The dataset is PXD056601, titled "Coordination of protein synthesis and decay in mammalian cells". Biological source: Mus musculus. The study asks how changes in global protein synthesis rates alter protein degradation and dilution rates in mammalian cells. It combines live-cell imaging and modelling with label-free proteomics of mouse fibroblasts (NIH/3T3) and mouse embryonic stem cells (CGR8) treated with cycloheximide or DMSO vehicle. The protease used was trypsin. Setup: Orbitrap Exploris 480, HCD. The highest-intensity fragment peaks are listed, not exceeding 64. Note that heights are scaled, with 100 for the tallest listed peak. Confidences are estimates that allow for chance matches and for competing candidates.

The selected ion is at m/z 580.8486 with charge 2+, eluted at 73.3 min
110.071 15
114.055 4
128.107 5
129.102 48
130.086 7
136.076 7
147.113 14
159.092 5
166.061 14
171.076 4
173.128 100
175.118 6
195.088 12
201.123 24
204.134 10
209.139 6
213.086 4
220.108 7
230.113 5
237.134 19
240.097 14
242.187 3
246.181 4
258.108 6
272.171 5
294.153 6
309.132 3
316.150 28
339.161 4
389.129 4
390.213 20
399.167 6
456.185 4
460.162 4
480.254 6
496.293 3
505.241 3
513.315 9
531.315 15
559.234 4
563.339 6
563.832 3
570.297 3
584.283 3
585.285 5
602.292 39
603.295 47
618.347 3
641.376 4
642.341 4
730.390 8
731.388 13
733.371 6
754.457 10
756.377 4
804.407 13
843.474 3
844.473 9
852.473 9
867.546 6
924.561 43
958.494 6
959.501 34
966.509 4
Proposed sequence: VHGLLQPLQR
Match confidence: confident, 99%
Modified residues: none | Formula: C52H89N17O13 | Precursor error: +0.1 ppm | Intensity explained: 19% | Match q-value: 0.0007 | Protein: Mixed lineage kinase domain-like protein (Mlkl, Q9D2Y4) | Position in protein: 35-44 | Species: Mus musculus | Measured neutral mass: 1159.683 Da | Order taken from the database: P7-Q9
Assigned peaks:
924.561: y8
237.134: b2
110.071: Imm-H
531.315: y9++
754.457: y6
513.315: y4
175.118: y1
867.546: y7
294.153: b3
209.139: a2
641.376: y5
496.293: y4-NH3
Probable second peptide in the scan: TVDLKPDWGK (2+, m/z 579.81): y1 147.113, b2 201.123, y2 204.134, b3 316.150, y3 390.213, y4 505.241, y5 602.292, y6 730.390, y7 843.474, y8 958.494